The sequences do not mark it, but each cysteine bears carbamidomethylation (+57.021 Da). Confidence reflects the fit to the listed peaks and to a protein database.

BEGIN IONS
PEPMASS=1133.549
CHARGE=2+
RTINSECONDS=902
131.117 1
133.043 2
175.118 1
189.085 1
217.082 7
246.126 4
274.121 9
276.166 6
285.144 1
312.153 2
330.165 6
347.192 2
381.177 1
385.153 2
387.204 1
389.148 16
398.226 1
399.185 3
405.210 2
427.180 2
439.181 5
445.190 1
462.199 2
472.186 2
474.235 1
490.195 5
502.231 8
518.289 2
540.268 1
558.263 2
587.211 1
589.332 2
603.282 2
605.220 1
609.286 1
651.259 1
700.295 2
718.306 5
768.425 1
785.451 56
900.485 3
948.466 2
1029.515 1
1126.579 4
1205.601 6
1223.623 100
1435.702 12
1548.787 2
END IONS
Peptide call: SELCLDLPDPPEDPVALETR (0.99)
PTMs: only the fixed ones
Formula: C97H156N24O36S
Calculated mass: 2265.0835 Da
Precursor neutral mass: 2265.083 Da
Residues whose order the peaks leave open: S1-E2, P8-D9, P14-V15
Fragment annotation: 133.043 C(cam) immonium, 175.118 y1, 189.085 a2, 217.082 b2, 246.126 internal-LC-28, 274.121 internal-LC, 276.166 y2, 312.153 b3-18, 330.165 b3, 387.204 y3-18, 389.148 internal-CLD, 405.210 y3, 439.181 internal-DPPE, 462.199 a4, 472.186 b4-18, 490.195 b4, 502.231 internal-LCLD, 518.289 y4, 589.332 y5, 603.282 b5, 609.286 internal-PEDPVA, 651.259 internal-PDPPED, 700.295 b6-18, 718.306 b6, 768.425 y7-17, 785.451 y7, 900.485 y8, 1029.515 y9, 1126.579 y10, 1205.601 y11-18, 1223.623 y11, 1435.702 y13, 1548.787 y14

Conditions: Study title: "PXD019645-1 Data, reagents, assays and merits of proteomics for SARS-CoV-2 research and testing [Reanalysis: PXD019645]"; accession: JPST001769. The proteins were cleaved with trypsin. MS used: Orbitrap Fusion Lumos.